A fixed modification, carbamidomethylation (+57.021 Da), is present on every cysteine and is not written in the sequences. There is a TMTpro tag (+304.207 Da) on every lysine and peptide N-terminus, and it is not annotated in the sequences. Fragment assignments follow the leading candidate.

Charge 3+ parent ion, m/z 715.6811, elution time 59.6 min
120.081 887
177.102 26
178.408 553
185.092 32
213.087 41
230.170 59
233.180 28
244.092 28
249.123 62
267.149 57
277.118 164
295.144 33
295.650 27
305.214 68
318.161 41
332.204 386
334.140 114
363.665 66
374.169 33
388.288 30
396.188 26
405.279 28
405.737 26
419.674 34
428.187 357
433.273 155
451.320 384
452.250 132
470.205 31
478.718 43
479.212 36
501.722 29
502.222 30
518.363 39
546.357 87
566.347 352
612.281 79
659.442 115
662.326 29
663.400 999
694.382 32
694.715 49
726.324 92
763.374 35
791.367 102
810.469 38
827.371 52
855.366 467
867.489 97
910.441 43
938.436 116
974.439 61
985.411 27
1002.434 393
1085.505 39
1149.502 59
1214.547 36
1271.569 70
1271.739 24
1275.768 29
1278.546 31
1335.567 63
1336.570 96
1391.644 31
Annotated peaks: [(451.320, "y1 +K"), (566.347, "y2 +D"), (663.400, "y3 +P"), (332.204, "y3 2+"), (810.469, "y4 +F"), (405.737, "y4 2+"), (867.489, "y5 +G"), (452.250, "b1 +M(+15.99)"), (612.281, "b2 +C"), (726.324, "b3 +N"), (855.366, "b4 +E"), (1002.434, "b5 +F"), (1149.502, "b6 +F"), (1278.546, "b7 +E"), (1335.567, "b8 +G"), (662.326, "b3-CH4SO"), (791.367, "b4-CH4SO"), (938.436, "b5-CH4SO"), (985.411, "b5-NH3"), (1085.505, "b6-CH4SO"), (1214.547, "b7-CH4SO"), (1271.569, "b8-CH4SO"), (827.371, "a4"), (974.439, "a5"), (185.092, "PD-CO internal"), (213.087, "PD internal"), (244.092, "NE internal"), (249.123, "EF-CO internal"), (267.149, "FF-CO internal"), (277.118, "EF internal"), (295.144, "FF internal"), (334.140, "FEG internal"), (120.081, "imm F"), (305.214, "tag ion"), (1336.570, "b8 M+1")]
Sequences that fit:
1) M(+15.99)CNEFFEGFPDK: 0.99
PTMs: oxidation on M1
Precursor error: +0.5 ppm
Bond coverage: 11 of 11
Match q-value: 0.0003
Organism: Homo sapiens
Neutral mass: 2144.021 Da
Stretches of unproven order: none

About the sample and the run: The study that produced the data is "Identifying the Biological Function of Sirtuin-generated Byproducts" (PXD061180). Species of origin: Homo sapiens. Conditions of this sample: strain: HCT116; material: cell lysate; extract: soluble fraction after 48-58 °C heat gradient; multiplexed treatments: water control, O-acetyl-ADP-ribose, ADP-ribose, nicotinamide, NAD, AMP (1 mM each). The sample was digested using trypsin. The instrument in this experiment was Orbitrap Fusion Lumos; ions were fragmented by HCD.